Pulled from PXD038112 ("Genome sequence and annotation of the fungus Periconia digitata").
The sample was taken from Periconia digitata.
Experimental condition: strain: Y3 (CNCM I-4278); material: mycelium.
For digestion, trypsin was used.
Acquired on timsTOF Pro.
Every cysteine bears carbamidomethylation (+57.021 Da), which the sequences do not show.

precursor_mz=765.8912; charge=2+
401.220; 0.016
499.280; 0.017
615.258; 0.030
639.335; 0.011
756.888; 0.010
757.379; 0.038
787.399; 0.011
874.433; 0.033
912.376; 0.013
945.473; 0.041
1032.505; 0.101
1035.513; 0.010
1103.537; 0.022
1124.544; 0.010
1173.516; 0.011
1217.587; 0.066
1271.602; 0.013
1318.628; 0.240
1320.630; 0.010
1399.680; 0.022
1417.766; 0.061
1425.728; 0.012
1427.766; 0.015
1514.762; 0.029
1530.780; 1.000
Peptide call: IVTNASASNHEFLK (0.99)
Formula: C67H107N19O22; Calculated monoisotopic mass: 1529.7838 Da; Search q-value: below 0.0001; Protein match: Enoyl reductase (ER) domain-containing protein (PDIGIT_LOCUS5992, A0A9W4XI97); Neutral mass: 1529.768 Da
Peak annotations: [(499.280, "b5"), (639.335, "b7-H2O"), (756.888, "p-H2O++"), (757.379, "p-NH3++"), (787.399, "y6"), (874.433, "y7"), (945.473, "y8"), (1032.505, "y9"), (1103.537, "y10"), (1124.544, "b11"), (1217.587, "y11"), (1271.602, "b12"), (1318.628, "y12"), (1399.680, "y13-H2O"), (1530.780, "p")]